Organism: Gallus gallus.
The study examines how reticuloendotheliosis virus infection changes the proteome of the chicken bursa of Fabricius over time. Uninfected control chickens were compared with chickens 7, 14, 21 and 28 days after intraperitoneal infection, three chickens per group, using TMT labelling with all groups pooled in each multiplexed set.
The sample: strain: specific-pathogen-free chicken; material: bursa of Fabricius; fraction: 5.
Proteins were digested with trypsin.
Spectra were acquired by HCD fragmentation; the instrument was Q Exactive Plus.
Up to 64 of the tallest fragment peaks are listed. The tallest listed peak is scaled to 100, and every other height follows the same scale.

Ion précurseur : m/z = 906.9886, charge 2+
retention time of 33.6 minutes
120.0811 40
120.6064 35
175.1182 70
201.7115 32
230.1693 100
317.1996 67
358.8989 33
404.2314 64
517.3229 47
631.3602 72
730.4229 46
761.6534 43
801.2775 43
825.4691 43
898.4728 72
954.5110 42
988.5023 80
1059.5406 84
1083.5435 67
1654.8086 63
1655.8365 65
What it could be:
1. [+229.1629]-SSINVEEAFFTLAR [confident, 99%]
Modified residues: a TMT 6/10/11-plex tag on the N-terminus
Error: +0.3 ppm
Explained intensity: 74%
From protein: small monomeric GTPase (RAB8B, A0A8V0ZXW3)
Residues: 191-204
Measured neutral mass: 1811.963 Da
Order not fixed by the main ion series: F9-A13
Fragment matches: 230.1693 (whole tag); 1059.5406 (b8); 988.5023 (b7); 631.3602 (b4); 898.4728 (p-NH3(2+)); 175.1182 (y1); 1083.5435 (y9); 317.1996 (b1); 404.2314 (b2); 517.3229 (b3); 730.4229 (b5); 825.4691 (y7); 954.5110 (y8); 120.0811 (F immonium)